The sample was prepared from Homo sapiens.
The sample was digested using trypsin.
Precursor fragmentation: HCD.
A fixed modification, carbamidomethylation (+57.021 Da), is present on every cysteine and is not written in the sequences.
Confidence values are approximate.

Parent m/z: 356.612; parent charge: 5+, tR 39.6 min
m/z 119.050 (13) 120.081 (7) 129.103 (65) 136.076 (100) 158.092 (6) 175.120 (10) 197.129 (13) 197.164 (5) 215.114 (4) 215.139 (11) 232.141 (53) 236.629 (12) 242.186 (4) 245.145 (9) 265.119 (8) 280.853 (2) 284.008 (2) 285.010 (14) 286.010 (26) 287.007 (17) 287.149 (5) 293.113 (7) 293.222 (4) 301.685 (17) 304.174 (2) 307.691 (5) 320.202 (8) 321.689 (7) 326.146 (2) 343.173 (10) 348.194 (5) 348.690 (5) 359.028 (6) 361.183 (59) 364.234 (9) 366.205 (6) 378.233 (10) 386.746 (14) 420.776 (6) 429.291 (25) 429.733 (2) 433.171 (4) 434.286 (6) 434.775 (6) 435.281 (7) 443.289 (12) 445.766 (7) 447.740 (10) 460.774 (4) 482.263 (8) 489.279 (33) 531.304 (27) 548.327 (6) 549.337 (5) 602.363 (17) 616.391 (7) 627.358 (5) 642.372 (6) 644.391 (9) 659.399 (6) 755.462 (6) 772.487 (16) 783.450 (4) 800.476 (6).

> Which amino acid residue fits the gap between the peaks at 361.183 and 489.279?
Here the gap is 128.096, a match for lysine (K) with its residue mass of 128.095.

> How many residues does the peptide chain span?
A total of 14 residues.

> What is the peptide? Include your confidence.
{"LKFRLNLYELKEGR": 0.98}

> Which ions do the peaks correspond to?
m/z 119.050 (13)[?] 120.081 (7)[F immonium] 129.103 (65)[?] 136.076 (100)[Y immonium] 158.092 (6)[y1-NH3] 175.120 (10)[y1] 197.129 (13)[?] 197.164 (5)[?] 215.114 (4)[y2-NH3] 215.139 (11)[?] 232.141 (53)[y2] 236.629 (12)[y4-NH3++] 242.186 (4)[b2] 245.145 (9)[y4++] 265.119 (8)[int YE-CO] 280.853 (2)[?] 284.008 (2)[?] 285.010 (14)[?] 286.010 (26)[?] 287.007 (17)[?] 287.149 (5)[?] 293.113 (7)[int YE] 293.222 (4)[?] 301.685 (17)[y5++] 304.174 (2)[?] 307.691 (5)[?] 320.202 (8)[?] 321.689 (7)[?] 326.146 (2)[?] 343.173 (10)[y3-H2O] 348.194 (5)[?] 348.690 (5)[?] 359.028 (6)[?] 361.183 (59)[y3] 364.234 (9)[?] 366.205 (6)[y6++] 378.233 (10)[b6-NH3++] 386.746 (14)[b6++] 420.776 (6)[?] 429.291 (25)[?] 429.733 (2)[?] 433.171 (4)[?] 434.286 (6)[b7-H2O++] 434.775 (6)[b7-NH3++] 435.281 (7)[?] 443.289 (12)[b7++] 445.766 (7)[?] 447.740 (10)[y7++] 460.774 (4)[?] 482.263 (8)[?] 489.279 (33)[y4] 531.304 (27)[int FRLN] 548.327 (6)[?] 549.337 (5)[?] 602.363 (17)[y5] 616.391 (7)[?] 627.358 (5)[?] 642.372 (6)[?] 644.391 (9)[?] 659.399 (6)[?] 755.462 (6)[b6-NH3] 772.487 (16)[b6] 783.450 (4)[?] 800.476 (6)[?].

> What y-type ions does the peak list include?
y1, y2, y3, y4, y5, y6 and y7.

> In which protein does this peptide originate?
Proteasome subunit beta type-3 (PSMB3, P49720), residues 67 to 80.

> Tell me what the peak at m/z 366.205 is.
m/z 366.205 = y6++; the last 6 residues (ELKEGR), charge 2+.

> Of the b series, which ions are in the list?
b2, b6 and b7.